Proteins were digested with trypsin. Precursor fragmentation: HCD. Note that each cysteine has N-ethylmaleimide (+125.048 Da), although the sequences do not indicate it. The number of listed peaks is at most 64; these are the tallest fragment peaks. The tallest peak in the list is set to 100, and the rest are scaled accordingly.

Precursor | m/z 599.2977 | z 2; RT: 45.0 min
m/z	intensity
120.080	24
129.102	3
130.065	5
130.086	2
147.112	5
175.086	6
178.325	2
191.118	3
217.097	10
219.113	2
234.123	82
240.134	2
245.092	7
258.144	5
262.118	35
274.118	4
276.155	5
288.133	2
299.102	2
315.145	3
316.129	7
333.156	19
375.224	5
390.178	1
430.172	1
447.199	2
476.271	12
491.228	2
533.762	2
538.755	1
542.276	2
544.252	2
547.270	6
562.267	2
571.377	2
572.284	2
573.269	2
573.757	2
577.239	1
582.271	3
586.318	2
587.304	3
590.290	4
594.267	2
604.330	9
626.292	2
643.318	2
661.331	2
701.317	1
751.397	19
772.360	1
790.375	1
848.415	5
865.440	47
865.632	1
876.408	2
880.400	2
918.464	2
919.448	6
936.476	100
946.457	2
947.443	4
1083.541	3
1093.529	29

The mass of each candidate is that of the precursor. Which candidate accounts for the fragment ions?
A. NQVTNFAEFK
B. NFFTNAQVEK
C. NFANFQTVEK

The answer is NFANFQTVEK, option C. Looking at matched b and y ions, we get 3 for A, 7 for B and 14 for C.

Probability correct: 99%
Fragment assignments: 120.080 is Imm-F, 129.102 is y(1)-H2O, 130.086 is y(1)-NH3, 147.112 is y(1), 191.118 is FA-CO internal, 219.113 is FA internal, 234.123 is a(2), 245.092 is b(2)-NH3, 258.144 is y(2)-H2O, 262.118 is b(2), 276.155 is y(2), 315.145 is b(3)-H2O, 316.129 is b(3)-NH3, 333.156 is b(3), 375.224 is y(3), 390.178 is NFQ internal, 430.172 is b(4)-NH3, 447.199 is b(4), 476.271 is y(4), 533.762 is y(9)-NH3++, 542.276 is y(9)++, 577.239 is b(5)-NH3, 586.318 is y(5)-H2O, 587.304 is y(5)-NH3, 590.290 is parent-H2O++, 594.267 is b(5), 604.330 is y(5), 751.397 is y(6), 848.415 is y(7)-NH3, 865.440 is y(7), 918.464 is y(8)-H2O, 919.448 is y(8)-NH3, 936.476 is y(8), 1083.541 is y(9)